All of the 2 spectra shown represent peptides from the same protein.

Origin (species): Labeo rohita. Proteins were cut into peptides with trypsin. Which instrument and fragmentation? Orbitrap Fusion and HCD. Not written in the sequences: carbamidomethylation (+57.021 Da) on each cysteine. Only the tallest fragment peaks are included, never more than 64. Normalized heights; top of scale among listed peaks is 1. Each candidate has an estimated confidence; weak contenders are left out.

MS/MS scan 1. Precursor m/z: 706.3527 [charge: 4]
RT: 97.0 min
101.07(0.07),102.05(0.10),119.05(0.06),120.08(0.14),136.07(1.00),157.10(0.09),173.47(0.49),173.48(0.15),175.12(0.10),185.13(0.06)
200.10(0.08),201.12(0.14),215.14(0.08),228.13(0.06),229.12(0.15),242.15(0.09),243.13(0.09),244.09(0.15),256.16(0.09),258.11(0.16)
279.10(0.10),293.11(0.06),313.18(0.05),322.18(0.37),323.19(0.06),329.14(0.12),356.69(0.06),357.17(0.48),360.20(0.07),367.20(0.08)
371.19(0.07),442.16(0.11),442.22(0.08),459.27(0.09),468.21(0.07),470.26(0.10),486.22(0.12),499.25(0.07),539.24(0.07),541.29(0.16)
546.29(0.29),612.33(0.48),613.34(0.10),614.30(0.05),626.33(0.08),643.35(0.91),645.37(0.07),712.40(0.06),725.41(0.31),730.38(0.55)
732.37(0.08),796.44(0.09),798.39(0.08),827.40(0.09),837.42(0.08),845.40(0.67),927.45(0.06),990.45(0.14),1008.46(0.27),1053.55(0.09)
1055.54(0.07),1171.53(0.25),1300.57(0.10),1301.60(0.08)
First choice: VEQIAAIAQELNELEYYDSPSVNAR [secure]
Assignments:
| m/z | ion |
|---|---|
| 101.07 | Imm-Q |
| 102.05 | Imm-E |
| 136.07 | Imm-Y |
| 175.12 | y1 |
| 185.13 | internal-IA |
| 200.10 | internal-AQ |
| 201.12 | a2 |
| 215.14 | internal-EL-28 |
| 228.13 | internal-LN |
| 229.12 | b2 |
| 242.15 | internal-QI |
| 243.13 | internal-EL |
| 244.09 | internal-NE |
| 256.16 | internal-IAA |
| 258.11 | internal-EQ |
| 279.10 | internal-YD |
| 293.11 | internal-EY |
| 322.18 | y6(2+) |
| 329.14 | internal-AQE |
| 356.69 | y7-18(2+) |
| 357.17 | b3 |
| 360.20 | y3 |
| 371.19 | internal-EQI |
| 442.16 | internal-YYD |
| 459.27 | y4 |
| 470.26 | b4 |
| 541.29 | b5 |
| 546.29 | y5 |
| 612.33 | b6 |
| 643.35 | y6 |
| 725.41 | b7 |
| 730.38 | y7 |
| 796.44 | b8 |
| 827.40 | y8-18 |
| 845.40 | y8 |
| 990.45 | y9-18 |
| 1008.46 | y9 |
| 1053.55 | b10 |
| 1171.53 | y10 |
| 1300.57 | y11 |

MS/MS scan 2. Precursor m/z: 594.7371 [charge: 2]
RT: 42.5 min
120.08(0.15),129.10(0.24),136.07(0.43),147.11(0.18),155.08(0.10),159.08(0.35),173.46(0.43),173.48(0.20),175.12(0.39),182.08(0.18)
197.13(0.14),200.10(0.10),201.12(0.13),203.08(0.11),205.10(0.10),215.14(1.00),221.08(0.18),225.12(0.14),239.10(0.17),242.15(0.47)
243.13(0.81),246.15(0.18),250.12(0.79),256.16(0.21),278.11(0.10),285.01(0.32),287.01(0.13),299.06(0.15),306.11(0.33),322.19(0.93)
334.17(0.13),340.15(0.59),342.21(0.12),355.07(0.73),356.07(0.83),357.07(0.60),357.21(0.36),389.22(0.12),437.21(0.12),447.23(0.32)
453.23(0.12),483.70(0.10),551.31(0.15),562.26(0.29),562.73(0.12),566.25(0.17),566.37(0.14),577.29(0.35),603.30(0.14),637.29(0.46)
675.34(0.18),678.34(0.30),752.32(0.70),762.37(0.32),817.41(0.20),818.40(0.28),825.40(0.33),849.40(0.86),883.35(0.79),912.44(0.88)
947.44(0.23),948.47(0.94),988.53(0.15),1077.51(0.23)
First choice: TGM[Oxidation]MDAEDFR [secure]
Assignments:
| m/z | ion |
|---|---|
| 120.08 | Imm-F |
| 159.08 | b2 |
| 175.12 | y1 |
| 278.11 | a3 |
| 306.11 | b3 |
| 322.19 | y2 |
| 437.21 | y3 |
| 562.73 | precursor-64(2+) |
| 566.25 | y4 |
| 637.29 | y5 |
| 752.32 | y6 |
| 883.35 | y7 |

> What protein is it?
Alpha-actinin-1 (H4Q32_009431, A0ABQ8M520).

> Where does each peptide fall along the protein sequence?
VEQIAAIAQELNELEYYDSPSVNAR (511-535), TGMMDAEDFR (910-919).

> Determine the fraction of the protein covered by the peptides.
The coverage comes to 35 of 1034 residues, or 3%.